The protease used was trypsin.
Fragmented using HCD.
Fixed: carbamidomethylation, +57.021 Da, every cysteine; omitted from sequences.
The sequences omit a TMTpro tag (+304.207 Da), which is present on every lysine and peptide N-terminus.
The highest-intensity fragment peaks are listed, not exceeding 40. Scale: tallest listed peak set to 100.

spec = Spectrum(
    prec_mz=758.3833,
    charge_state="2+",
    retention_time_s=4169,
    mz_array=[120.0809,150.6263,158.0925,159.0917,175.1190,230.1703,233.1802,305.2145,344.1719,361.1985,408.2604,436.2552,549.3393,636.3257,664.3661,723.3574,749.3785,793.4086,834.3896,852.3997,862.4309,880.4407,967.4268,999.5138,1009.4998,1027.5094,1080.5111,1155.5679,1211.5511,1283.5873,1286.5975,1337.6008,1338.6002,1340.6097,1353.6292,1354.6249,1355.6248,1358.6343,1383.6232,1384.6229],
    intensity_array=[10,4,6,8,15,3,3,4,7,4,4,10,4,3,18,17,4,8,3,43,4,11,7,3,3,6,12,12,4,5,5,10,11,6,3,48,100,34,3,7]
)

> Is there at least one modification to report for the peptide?
No, none to report.

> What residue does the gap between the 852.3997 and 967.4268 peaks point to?
Gap of 115.0271 observed, consistent with residue mass 115.0269 for aspartate (D).

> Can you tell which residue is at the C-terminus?
Arginine, i.e. R.

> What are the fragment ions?
175.1190 -> y1; 361.1985 -> y2; 636.3257 -> y4; 723.3574 -> y5; 852.3997 -> y6; 967.4268 -> y7; 1080.5111 -> y8; 436.2552 -> b1; 549.3393 -> b2; 664.3661 -> b3; 793.4086 -> b4; 880.4407 -> b5; 1027.5094 -> b6; 1155.5679 -> b7; 158.0925 -> y1-NH3; 344.1719 -> y2-NH3; 834.3896 -> y6-H2O; 862.4309 -> b5-H2O; 1009.4998 -> b6-H2O; 408.2604 -> a1; 999.5138 -> a6; 749.3785 -> parent-H2O²⁺; 120.0809 -> imm. F; 159.0917 -> imm. W; 305.2145 -> cleaved tag

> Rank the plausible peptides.
MLDESFQWR (firm, 99%)